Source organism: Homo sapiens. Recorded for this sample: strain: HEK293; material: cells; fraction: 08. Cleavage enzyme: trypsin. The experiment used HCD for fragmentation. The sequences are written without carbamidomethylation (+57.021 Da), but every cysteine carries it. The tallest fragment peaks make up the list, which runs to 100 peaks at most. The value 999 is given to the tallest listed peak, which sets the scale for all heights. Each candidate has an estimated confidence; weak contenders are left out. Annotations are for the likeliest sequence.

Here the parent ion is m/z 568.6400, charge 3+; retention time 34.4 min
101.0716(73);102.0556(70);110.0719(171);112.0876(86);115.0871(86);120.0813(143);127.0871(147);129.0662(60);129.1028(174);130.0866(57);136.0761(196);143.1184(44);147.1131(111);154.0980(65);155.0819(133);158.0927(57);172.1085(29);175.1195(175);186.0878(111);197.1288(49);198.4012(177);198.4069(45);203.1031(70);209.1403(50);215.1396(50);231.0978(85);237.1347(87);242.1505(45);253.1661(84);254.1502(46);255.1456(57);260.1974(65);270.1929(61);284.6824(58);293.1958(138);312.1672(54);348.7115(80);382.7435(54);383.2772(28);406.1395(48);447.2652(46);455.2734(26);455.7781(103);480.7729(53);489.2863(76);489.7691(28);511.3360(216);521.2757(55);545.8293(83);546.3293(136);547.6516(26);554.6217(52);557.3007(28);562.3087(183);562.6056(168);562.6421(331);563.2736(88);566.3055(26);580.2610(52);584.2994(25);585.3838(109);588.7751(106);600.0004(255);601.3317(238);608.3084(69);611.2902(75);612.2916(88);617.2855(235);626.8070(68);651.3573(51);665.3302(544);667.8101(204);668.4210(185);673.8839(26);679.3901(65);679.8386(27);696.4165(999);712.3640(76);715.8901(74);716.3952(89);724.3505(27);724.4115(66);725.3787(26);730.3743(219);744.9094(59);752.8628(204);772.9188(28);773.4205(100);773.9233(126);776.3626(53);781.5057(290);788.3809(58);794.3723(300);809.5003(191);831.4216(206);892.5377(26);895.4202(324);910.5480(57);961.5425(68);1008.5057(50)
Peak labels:
147.11: y_1+ +K
260.20: y_2+ +I
521.28: y_4+ +NM[Oxidation]
608.31: y_5+ +S
665.33: y_6+ +G
794.37: y_7+ +E
895.42: y_8+ +T
1008.51: y_9+ +I
270.19: b_2+ +LR
383.28: b_3+ +L
511.34: b_4+ +Q
284.68: b_5++ +G
696.42: b_6+ +Q
348.71: b_6++
809.50: b_7+ +I
910.55: b_8+ +T
455.78: b_8++
129.10: y_1-H2O+
130.09: y_1-NH3+
601.33: y_6-CH4SO+
730.37: y_7-CH4SO+
776.36: y_7-H2O+
831.42: y_8-CH4SO+
253.17: b_2-NH3+
127.09: b_2-NH3++
679.39: b_6-NH3+
892.54: b_8-H2O+
447.27: b_8-NH3++
668.42: a_6+
781.51: a_7+
562.64: p-H2O+++
406.14: internal GSNM[Oxidation]
455.27: internal RLQG
101.07: Imm-Q
102.06: Imm-E
112.09: Imm-R-NH3
Ranking:
- LRLQGQITEGSNM[Oxidation]IK, probability 90%
Elemental formula: C71H126N22O24S | Monoisotopic mass: 1702.9036 Da | Mass error: -3.2 ppm | Intensity explained: 51% | Bond coverage: 12 of 14 | Taxon: Homo sapiens | Observed mass: 1702.898 Da | Stretches of unproven order: L1-R2, N12-M13